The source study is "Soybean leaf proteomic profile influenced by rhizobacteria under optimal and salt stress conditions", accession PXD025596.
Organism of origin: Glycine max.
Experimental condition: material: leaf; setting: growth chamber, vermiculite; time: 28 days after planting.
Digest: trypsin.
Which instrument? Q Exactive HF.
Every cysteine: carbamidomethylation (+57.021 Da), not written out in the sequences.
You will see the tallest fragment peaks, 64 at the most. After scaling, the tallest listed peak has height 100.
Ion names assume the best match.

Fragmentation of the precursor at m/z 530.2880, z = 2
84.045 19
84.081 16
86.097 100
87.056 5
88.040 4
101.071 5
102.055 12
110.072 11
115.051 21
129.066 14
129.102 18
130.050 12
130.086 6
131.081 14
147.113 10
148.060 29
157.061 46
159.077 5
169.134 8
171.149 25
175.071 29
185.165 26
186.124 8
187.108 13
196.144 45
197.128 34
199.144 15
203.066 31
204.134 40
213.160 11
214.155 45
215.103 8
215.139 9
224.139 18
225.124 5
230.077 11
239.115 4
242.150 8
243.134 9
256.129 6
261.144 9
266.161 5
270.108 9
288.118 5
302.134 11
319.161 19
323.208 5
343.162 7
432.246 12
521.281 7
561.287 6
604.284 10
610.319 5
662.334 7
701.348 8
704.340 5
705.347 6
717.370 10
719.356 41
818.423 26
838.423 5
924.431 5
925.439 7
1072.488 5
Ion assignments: 147.113: y(1); 204.134: y(2); 319.161: y(3); 432.246: y(4); 561.287: y(5); 662.334: y(6); 719.356: y(7); 818.423: y(8); 242.150: b(2); 129.102: y(1)-18; 130.086: y(1)-17; 186.124: y(2)-18; 187.108: y(2)-17; 302.134: y(3)-17; 701.348: y(7)-18; 224.139: b(2)-18; 225.124: b(2)-17; 323.208: b(3)-18; 610.319: b(6)-18; 838.423: b(8)-18; 101.071: a(1); 214.155: a(2); 521.281: precursor-18^2; 131.081: GT-28 internal; 159.077: GT internal; 185.165: IV-28 internal; 213.160: IV internal; 215.139: EL-28 internal; 243.134: EL internal; 270.108: GTE-18 internal; 288.118: GTE internal; 84.045: Imm-E-18; 84.081: Imm-K-17; 86.097: Imm-L/I; 88.040: Imm-D; 102.055: Imm-E
Candidate peptides:
1. QIVGTELDGK, almost certain
Molecular formula: C45H78N12O17
Precursor mass error: +0.6 ppm
Matched intensity: 57%
Bonds covered: 8 of 9
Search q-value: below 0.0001
Organism: Glycine max
Neutral mass: 1058.561 Da
Order taken from the database: Q1-I2